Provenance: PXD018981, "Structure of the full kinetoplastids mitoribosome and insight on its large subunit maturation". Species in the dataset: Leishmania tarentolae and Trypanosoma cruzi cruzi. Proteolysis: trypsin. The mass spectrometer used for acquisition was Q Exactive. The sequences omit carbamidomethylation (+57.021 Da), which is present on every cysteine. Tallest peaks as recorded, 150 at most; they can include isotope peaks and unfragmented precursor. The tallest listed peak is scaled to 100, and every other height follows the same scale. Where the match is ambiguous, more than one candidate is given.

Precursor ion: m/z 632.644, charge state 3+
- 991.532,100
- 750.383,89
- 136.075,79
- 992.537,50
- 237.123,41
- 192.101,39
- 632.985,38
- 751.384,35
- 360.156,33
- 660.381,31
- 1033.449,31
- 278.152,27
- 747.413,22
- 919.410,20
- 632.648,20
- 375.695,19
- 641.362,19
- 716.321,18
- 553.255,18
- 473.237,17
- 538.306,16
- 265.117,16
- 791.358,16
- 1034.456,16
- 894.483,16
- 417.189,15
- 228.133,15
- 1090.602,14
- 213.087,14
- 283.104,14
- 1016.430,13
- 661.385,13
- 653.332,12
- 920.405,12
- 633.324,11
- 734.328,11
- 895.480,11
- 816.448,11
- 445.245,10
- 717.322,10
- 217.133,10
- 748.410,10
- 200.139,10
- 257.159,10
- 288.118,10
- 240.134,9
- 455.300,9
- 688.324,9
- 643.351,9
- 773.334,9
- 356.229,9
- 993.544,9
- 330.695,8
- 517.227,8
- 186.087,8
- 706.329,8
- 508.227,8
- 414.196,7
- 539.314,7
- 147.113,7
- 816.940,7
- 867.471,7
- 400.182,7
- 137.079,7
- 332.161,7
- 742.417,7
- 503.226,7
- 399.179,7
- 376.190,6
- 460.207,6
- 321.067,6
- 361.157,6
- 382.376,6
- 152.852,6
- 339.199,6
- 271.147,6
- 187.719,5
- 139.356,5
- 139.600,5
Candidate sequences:
1) EMRPGYGQNLPDFIMK 0.99
Mods: none | Share of listed intensity explained: 47% | Backbone bonds with an ion: 9 of 15 | Measured neutral mass: 1894.910 Da | Residues whose order the peaks leave open: E1-R3, P4-Y6, G7-Q8, F13-I14
Peak labels: 750.383 -> y6, 136.075 -> imm Y, 751.384 -> y6 iso1, 360.156 -> int. PDF, 1033.449 -> b9, 278.152 -> y2, 919.410 -> b8, 375.695 -> y6++, 716.321 -> b6-H2O, 553.255 -> b5-H2O, 473.237 -> int. LPDF, 538.306 -> y4, 1034.456 -> b9 iso1, 417.189 -> b3, 228.133 -> int. NL, 213.087 -> int. PD, 1016.430 -> b9-NH3, 653.332 -> y5, 920.405 -> b8 iso1, 734.328 -> b6, 717.322 -> b6-H2O iso1, 200.139 -> int. NL-CO, 773.334 -> b7-H2O, 517.227 -> b9++, 186.087 -> int. GQ, 706.329 -> a6, 508.227 -> b9-H2O++, 539.314 -> y4 iso1, 147.113 -> y1, 137.079 -> imm Y iso1, 503.226 -> int. PGYGQ, 399.179 -> b3-H2O, 460.207 -> b8++, 361.157 -> int. PDF iso1
Further peaks fit a co-eluting peptide: YTGEVQKVPFSPLQFR (3+, m/z 632.67): 265.117 -> b2, 660.381 -> y5, 747.413 -> y6, 894.483 -> y7, 991.532 -> y8, 1090.602 -> y9